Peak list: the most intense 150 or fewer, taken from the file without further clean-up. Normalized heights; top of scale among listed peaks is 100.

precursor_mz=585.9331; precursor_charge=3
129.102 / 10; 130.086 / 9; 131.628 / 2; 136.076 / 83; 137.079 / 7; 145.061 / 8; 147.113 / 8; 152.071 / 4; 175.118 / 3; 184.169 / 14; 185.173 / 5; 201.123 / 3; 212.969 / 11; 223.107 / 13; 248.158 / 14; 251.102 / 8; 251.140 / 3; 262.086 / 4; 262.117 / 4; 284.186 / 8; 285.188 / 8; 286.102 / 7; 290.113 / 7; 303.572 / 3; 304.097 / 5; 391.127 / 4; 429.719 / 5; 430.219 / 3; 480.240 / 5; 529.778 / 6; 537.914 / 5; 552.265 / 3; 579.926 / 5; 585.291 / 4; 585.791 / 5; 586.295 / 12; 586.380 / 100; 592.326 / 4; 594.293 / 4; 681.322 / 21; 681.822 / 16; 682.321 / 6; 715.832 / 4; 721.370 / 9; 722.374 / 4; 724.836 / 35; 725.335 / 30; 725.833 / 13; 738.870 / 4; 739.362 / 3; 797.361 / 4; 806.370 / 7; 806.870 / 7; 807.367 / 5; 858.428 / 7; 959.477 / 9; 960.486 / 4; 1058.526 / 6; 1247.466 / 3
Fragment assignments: 147.113: y1 +K, 248.158: y2 +T, 592.326: y6, 721.370: y7 +E, 858.428: y8 +H, 429.719: y8 2+, 959.477: y9 +T, 480.240: y9 2+, 1058.526: y10 +V, 529.778: y10 2+, 594.293: y11 2+ +E, 681.322: y12 2+ +C(+71.04), 724.836: y13 2+ +S, 806.370: y14 2+ +Y, 537.914: y14 3+, 145.061: b2 +GS, 129.102: y1-H2O, 130.086: y1-NH3, 715.832: y13-H2O 2+, 797.361: y14-H2O 2+, 290.113: b3-H2O, 579.926: precursor-H2O 3+, 201.123: internal-VT, 223.107: internal-SY-CO, 251.102: internal-SY, 262.086: internal-SC(+71.04), 304.097: internal-C(+71.04)E, 391.127: internal-SC(+71.04)E, 136.076: imm Y, 137.079: imm Y iso1, 430.219: y8 2+ iso1, 681.822: y12 2+ iso1, 682.321: y12 2+ iso2, 722.374: y7 iso1, 725.335: y13 2+ iso1, 725.833: y13 2+ iso2, 806.870: y14 2+ iso1, 807.367: y14 2+ iso2, 960.486: y9 iso1
Proposed sequence: GSYSC(+71.04)EVTHEGSTVTK (0.99)
Elemental formula: C72H114N20O29S | Mass error: -0.4 ppm | Explained intensity: 67% | Cleavages seen: 11 of 15 | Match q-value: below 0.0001 | Precursor neutral mass: 1754.777 Da

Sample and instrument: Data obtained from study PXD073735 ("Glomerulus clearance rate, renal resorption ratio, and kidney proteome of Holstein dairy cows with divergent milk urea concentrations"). Material from Bos taurus was analysed. Experimental condition: strain: German Holstein; material: kidney cortex and medulla; medium: total mixed ration, 15% crude protein. Protease used: trypsin. MS/MS acquired on Q Exactive HF.